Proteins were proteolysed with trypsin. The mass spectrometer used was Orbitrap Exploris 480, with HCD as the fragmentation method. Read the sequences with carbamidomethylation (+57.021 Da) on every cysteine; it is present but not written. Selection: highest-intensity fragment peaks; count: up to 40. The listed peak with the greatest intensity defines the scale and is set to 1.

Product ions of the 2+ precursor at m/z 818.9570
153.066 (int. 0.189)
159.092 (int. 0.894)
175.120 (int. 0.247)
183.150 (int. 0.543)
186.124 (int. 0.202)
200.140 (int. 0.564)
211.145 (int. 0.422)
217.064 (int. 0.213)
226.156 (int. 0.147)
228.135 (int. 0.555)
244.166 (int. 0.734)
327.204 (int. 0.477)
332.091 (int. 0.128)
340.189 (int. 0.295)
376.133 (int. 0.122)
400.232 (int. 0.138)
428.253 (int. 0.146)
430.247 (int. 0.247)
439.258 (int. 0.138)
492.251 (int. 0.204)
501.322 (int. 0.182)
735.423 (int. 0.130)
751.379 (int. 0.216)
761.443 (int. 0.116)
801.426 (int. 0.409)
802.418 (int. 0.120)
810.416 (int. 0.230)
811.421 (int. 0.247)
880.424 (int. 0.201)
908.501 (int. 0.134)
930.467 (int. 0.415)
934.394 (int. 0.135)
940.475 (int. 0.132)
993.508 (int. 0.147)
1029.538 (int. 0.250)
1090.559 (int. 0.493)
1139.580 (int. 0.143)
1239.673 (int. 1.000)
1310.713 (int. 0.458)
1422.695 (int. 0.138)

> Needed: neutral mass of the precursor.
(m/z − 1.00728) × 2 = 1635.899 Da.

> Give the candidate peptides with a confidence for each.
1) NLVAPLVEGGADINVR	firm, 99%

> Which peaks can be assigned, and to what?
1239.673 [y12] | 200.140 [a2] | 228.135 [b2] | 327.204 [b3] | 1310.713 [y13] | 930.467 [y9] | 801.426 [y8] | 1029.538 [y10] | 175.120 [y1] | 439.258 [int PLVE]

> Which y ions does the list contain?
y1, y8, y9, y10, y12 and y13.